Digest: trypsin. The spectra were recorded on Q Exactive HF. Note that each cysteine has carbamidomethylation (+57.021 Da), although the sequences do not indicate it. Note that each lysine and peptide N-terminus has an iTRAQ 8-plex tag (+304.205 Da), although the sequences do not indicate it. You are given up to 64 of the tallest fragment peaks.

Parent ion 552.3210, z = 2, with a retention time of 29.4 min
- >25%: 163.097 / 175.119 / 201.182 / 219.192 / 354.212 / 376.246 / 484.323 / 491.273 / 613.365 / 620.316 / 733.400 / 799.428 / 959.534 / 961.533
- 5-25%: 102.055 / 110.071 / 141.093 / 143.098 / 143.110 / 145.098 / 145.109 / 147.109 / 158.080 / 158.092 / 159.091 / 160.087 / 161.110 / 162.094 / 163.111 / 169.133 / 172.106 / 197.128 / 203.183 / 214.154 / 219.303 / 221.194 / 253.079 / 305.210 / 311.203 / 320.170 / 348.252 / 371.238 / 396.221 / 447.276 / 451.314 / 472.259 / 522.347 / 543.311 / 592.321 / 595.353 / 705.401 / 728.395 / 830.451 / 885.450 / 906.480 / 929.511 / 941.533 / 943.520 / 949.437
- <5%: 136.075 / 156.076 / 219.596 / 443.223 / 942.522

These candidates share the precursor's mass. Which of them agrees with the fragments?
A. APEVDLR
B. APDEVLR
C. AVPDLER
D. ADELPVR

D

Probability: 0.99
Matched peaks: 175.119 y1, 613.365 y5, 491.273 b2, 620.316 b3, 354.212 y3-NH3, 484.323 y4, 376.246 b1, 733.400 b4, 371.238 y3, 728.395 y6, 197.128 internal-PV, 305.210 intact tag, 169.133 internal-PV-CO, 595.353 y5-H2O, 705.401 a4, 830.451 b5, 929.511 b6, 592.321 a3, 543.311 prec-H2O(2+), 158.092 y1-NH3, 102.055 immonium E, 348.252 a1